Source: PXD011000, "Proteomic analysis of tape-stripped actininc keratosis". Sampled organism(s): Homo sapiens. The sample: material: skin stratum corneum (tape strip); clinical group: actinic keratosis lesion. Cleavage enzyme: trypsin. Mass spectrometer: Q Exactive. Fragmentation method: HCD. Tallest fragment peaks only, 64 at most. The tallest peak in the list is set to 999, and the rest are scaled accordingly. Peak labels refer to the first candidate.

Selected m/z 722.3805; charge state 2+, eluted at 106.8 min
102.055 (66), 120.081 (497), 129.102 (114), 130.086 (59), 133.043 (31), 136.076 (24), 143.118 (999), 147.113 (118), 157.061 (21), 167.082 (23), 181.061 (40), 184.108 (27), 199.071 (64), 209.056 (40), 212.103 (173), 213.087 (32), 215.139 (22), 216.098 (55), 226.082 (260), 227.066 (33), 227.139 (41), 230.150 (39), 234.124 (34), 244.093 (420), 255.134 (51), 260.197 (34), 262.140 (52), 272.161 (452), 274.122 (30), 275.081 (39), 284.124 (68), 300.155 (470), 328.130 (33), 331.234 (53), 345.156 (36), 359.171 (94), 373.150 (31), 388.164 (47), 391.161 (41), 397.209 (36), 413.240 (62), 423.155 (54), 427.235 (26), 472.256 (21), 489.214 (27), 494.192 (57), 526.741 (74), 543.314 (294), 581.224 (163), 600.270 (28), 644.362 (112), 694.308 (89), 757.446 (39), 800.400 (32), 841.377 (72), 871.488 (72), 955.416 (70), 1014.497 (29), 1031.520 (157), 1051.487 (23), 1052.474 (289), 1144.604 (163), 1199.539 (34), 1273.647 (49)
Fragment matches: {"102.055": "imm(E)", "129.102": "y1-H2O", "130.086": "y1-NH3", "133.043": "imm(C(cam))", "143.118": "a1", "147.113": "y1", "213.087": "internal-PD", "215.139": "internal-LT", "260.197": "y2", "272.161": "a2", "274.122": "internal-IC[+57.0215]", "275.081": "internal-C[+57.0215]N", "284.124": "internal-PDA", "300.155": "b2", "331.234": "y3", "388.164": "internal-IC[+57.0215]N", "397.209": "internal-PDAL", "413.240": "b3", "489.214": "internal-C[+57.0215]NLT", "543.314": "y5", "644.362": "y6", "757.446": "y7", "800.400": "b6", "871.488": "y8", "1014.497": "y9-NH3", "1031.520": "y9", "1144.604": "y10", "1273.647": "y11"}
Best candidate: [+57.0215]-LEIC[+57.0215]NLTPDALK
Est. probability: 0.85
Molecular formula: C62H106N16O21S; Error: +1.8 ppm; Intensity explained: 54%; Backbone bonds with an ion: 10 of 11; Taxon: Homo sapiens; Measured neutral mass: 1442.746 Da